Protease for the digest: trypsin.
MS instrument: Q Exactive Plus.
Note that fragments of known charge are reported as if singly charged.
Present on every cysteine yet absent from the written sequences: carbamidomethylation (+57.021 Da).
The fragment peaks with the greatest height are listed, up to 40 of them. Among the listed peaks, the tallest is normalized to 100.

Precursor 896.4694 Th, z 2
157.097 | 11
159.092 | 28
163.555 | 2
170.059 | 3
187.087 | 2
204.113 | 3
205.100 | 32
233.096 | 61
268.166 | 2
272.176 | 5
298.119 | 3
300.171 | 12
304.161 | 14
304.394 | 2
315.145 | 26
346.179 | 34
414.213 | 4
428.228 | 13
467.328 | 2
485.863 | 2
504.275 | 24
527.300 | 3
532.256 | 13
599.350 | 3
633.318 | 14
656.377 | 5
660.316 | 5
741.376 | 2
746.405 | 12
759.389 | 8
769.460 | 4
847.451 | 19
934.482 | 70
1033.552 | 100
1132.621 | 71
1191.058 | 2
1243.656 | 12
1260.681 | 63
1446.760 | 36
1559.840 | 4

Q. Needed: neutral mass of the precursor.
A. The value is 1790.924 Da, the product of (m/z − 1.00728) and 2.

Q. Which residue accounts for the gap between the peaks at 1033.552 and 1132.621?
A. Between the peaks lies a gap of 99.069, matching valine (V), for which the residue mass is 99.068.

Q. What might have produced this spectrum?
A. TMLWQVVSTLESIRE
Chance of being right: 99%
Also possible: none

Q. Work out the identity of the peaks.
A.
* 1033.552 = y_9
* 1132.621 = y_10
* 934.482 = y_8
* 1260.681 = y_11
* 233.096 = b_2
* 1446.760 = y_12
* 346.179 = b_3
* 205.100 = a_2
* 159.092 = immonium W
* 315.145 = internal-WQ
* 504.275 = y_4
* 847.451 = y_7
* 304.161 = y_2
* 633.318 = y_5
* 428.228 = internal-LWQ
* 532.256 = b_4
* 300.171 = internal-LW
* 1243.656 = y_11-NH3
* 746.405 = y_6
* 759.389 = b_6
* 272.176 = internal-LW-CO
* 660.316 = b_5
* 414.213 = internal-WQV
* 1559.840 = y_13
* 527.300 = internal-LWQV
* 741.376 = b_6-H2O